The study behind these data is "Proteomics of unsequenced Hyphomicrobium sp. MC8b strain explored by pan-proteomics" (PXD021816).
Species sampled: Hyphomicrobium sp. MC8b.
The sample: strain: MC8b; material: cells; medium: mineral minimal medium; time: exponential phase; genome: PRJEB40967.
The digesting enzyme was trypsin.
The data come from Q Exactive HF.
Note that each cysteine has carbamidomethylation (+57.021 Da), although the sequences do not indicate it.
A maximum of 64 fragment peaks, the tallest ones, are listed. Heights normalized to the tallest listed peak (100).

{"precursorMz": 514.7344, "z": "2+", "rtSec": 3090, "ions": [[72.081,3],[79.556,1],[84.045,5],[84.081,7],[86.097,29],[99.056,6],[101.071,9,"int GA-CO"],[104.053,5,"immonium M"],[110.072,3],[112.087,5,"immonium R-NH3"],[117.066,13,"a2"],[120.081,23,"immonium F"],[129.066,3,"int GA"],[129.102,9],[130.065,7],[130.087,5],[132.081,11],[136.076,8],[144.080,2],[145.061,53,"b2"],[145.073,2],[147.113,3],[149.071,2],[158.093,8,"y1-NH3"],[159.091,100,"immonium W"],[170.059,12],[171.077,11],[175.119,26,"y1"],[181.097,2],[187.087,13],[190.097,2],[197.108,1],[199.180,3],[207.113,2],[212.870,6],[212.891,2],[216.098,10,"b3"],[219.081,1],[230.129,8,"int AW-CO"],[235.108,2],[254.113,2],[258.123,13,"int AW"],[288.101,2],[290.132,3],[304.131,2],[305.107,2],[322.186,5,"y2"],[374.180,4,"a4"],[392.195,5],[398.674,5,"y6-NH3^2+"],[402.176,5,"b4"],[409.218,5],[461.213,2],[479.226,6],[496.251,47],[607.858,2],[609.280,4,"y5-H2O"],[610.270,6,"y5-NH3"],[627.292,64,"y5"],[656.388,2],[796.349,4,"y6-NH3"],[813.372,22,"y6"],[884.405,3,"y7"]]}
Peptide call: SGAWM(ox)SAFR
Confidence: confident
Monoisotopic mass: 1027.4546 Da
Precursor error: -0.3 ppm
Explained intensity: 63%
Bond coverage: 5 of 8
Order not shown by the fragments: S1-G2, M5-A7